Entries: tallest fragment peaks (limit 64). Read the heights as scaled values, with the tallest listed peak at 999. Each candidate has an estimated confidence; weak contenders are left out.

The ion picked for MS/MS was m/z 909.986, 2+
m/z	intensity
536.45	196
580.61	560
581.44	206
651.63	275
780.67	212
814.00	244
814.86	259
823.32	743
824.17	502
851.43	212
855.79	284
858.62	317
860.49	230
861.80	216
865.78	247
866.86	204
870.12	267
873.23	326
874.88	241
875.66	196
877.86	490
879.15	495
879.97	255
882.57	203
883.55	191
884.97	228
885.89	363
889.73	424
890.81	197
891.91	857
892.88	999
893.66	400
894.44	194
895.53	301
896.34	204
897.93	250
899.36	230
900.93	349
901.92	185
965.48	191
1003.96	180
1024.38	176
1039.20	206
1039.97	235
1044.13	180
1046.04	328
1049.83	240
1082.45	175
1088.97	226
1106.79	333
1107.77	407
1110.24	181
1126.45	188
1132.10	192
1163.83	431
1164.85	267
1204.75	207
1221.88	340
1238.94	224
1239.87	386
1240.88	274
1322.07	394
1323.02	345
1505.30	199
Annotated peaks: y_6 = 580.61, y_7 = 651.63, y_8 = 780.67, y_11 = 1049.83, y_12 = 1106.79, y_13 = 1163.83, y_15 = 1322.07, y_18^2+ = 823.32, b_14 = 1239.87, precursor-H2O^2+ = 900.93, y_6 isotope = 581.44, y_13 isotope = 1164.85, b_14 isotope = 1240.88, y_15 isotope = 1323.02
Peptide call: SSPLLGTGGPTAEAPPAAPK, 99%
Modifications: none | Chemical formula: C80H131N21O27 | Cleavages seen: 8 of 19 | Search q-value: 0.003

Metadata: Taxon: Selaginella moellendorffii. Conditions of this sample: run type: fraction series; material: green tissue; extract: native protein extract, size exclusion chromatography; fraction: SEC fraction 05. The peptides come from proteins digested with trypsin. Instrument used: Orbitrap Fusion Lumos. Expect fragment mass errors of up to 0.5 m/z.